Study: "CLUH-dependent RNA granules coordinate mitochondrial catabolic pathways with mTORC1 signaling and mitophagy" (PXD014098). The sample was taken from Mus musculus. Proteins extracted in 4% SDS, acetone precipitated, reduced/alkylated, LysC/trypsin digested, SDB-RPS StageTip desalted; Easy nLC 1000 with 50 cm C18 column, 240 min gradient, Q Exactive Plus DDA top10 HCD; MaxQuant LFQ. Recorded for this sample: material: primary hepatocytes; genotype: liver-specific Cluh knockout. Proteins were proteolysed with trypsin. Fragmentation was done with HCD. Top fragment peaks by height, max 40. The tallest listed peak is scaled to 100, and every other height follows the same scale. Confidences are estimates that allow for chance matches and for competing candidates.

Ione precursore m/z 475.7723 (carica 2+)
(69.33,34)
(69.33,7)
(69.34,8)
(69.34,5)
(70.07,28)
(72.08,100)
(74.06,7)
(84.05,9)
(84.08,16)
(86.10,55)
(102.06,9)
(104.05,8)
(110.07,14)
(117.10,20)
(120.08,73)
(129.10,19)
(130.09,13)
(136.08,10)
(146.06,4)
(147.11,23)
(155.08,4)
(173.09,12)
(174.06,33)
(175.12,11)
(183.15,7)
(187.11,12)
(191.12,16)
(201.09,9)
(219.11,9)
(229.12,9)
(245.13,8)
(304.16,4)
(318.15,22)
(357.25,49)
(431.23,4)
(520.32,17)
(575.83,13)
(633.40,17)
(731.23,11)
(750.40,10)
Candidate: VW(diox)IYPIK, probability 90%
Calculated mass: 949.5273 Da
Backbone bonds with an ion: 4 of 6
Source protein: Mitochondrial amidoxime reducing component 2 (Mtarc2, Q922Q1)
Location: 60-66
Protein's organism: Mus musculus
Measured neutral mass: 949.530 Da
Ion assignments:
mz,ion
147.11,y1
357.25,y3
520.32,y4
633.40,y5
318.15,b2
431.23,b3
129.10,y1-H2O
130.09,y1-NH3
70.07,P immonium
72.08,V immonium
84.08,K-NH3 immonium
86.10,L/I immonium
136.08,Y immonium